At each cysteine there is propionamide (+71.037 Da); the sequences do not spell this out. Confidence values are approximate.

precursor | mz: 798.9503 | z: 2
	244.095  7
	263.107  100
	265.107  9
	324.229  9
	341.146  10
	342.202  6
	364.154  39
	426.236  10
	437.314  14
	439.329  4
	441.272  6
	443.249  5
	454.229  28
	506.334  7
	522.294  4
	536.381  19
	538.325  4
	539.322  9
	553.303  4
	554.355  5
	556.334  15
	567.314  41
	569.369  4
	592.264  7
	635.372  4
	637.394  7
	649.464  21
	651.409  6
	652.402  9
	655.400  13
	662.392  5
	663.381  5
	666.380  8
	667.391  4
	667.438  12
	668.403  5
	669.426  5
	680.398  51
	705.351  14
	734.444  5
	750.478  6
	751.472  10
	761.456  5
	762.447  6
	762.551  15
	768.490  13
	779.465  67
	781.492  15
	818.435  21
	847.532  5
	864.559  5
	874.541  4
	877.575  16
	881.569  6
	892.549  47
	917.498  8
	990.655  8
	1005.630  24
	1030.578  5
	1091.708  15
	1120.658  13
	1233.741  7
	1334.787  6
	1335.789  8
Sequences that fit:
1. DQPIILVLLDITPM(+15.99) (likely)
2. DQPIILVLLDITP(+15.99)M (unlikely)
From protein: Malate dehydrogenase, cytoplasmic (MDH1, P40925) | Position in protein: 33-46 | Observed mass: 1595.886 Da
Assignments under the best match: 263.107: y2 +PM(+15.99); 364.154: y3 +T; 592.264: y5 +DI; 705.351: y6 +L; 818.435: y7 +L; 917.498: y8 +V; 1030.578: y9 +L; 244.095: b2 +DQ; 341.146: b3 +P; 454.229: b4 +I; 567.314: b5 +I; 680.398: b6 +L; 779.465: b7 +V; 892.549: b8 +L; 1005.630: b9 +L; 1120.658: b10 +D; 1233.741: b11 +I; 1334.787: b12 +T; 1335.789: y12-H2O; 662.392: b6-H2O; 761.456: b7-H2O; 762.447: b7-NH3; 874.541: b8-H2O; 426.236: a4; 539.322: a5; 652.402: a6; 751.472: a7; 864.559: a8; 324.229: internal PII; 342.202: internal LLD; 437.314: internal PIIL; 439.329: internal IILV; 441.272: internal VLLD; 443.249: internal LDIT; 536.381: internal PIILV; 649.464: internal PIILVL

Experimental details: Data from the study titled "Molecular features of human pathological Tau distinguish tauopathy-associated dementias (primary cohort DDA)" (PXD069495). The sample under study is from Homo sapiens. Conditions of this sample: material: cerebral cortex; clinical group: chronic traumatic encephalopathy; extract: sarkosyl-insoluble fraction. The sample was digested using trypsin. The spectra were recorded on timsTOF Pro.